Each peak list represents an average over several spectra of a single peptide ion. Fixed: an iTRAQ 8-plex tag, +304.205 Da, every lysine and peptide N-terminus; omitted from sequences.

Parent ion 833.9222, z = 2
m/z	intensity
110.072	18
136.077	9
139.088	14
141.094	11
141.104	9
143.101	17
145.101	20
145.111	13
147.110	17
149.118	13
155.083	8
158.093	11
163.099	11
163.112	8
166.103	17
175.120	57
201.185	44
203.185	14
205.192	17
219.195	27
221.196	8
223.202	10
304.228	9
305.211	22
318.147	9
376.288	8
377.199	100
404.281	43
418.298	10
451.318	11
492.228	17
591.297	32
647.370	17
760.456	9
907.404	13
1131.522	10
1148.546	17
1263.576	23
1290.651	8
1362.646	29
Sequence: VDQLSNDVN(deam)AMR
Est. probability: 99%
Not ruled out: none in contention
Mods: deamidation on N9; Monoisotopic mass: 1665.8299 Da; Explained intensity: 51%; Cleavages seen: 8 of 11; Protein match: Major outer membrane lipoprotein Lpp (lpp, P69776); Protein's organism: Escherichia coli; Stretches of unproven order: S5-D7, A10-M11
Peak labels: 377.20 = y3, 175.12 = y1, 404.28 = b1, 591.30 = y5, 1263.58 = y11, 305.21 = tag ion, 1148.55 = y10, 647.37 = b3, 492.23 = y4, 907.40 = y8, 158.09 = y1-NH3, 1131.52 = y10-NH3, 760.46 = b4, 1290.65 = b9, 376.29 = a1

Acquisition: The specimen is from Escherichia coli. Precursor fragmentation: HCD.